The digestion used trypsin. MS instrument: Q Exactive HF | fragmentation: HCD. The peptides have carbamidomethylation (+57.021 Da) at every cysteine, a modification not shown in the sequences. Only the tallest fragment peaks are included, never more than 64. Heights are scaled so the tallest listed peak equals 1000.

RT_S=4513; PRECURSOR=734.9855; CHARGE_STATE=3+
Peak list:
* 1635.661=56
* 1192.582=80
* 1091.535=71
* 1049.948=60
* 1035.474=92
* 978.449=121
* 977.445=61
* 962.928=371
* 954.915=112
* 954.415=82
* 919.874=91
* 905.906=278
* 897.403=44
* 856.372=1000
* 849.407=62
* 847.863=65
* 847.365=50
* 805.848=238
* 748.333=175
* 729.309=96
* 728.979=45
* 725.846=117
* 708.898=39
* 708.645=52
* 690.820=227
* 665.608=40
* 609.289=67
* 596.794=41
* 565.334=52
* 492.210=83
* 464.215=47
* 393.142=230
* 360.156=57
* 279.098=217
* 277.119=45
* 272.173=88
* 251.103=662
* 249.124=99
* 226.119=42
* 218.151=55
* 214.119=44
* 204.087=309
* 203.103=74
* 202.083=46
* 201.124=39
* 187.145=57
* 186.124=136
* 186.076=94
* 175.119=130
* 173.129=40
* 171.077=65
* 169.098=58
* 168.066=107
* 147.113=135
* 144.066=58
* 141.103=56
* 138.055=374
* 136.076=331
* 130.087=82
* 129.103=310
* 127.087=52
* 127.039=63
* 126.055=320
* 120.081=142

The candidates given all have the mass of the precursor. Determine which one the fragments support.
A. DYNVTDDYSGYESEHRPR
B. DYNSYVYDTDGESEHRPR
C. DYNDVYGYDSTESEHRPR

Answer: A, DYNVTDDYSGYESEHRPR. b and y ion matches: 13 for A, 7 for B and 7 for C.

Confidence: 99%
Assigned peaks:
136.076 → imm(Y)
173.129 → internal-VT-CO
175.119 → y1
186.124 → internal-NV-CO
201.124 → internal-VT
214.119 → internal-NV
251.103 → a2
272.173 → y2
279.098 → b2
393.142 → b3
464.215 → a4
492.210 → b4
565.334 → y4
609.289 → y10++
690.820 → y11++
728.979 → prec-H2O+++
729.309 → prec-NH3+++
748.333 → y12++
805.848 → y13++
847.365 → y14-H2O++
847.863 → y14-NH3++
856.372 → y14++
905.906 → y15++
954.415 → y16-NH3++
954.915 → y16-NH3++ 13C
962.928 → y16++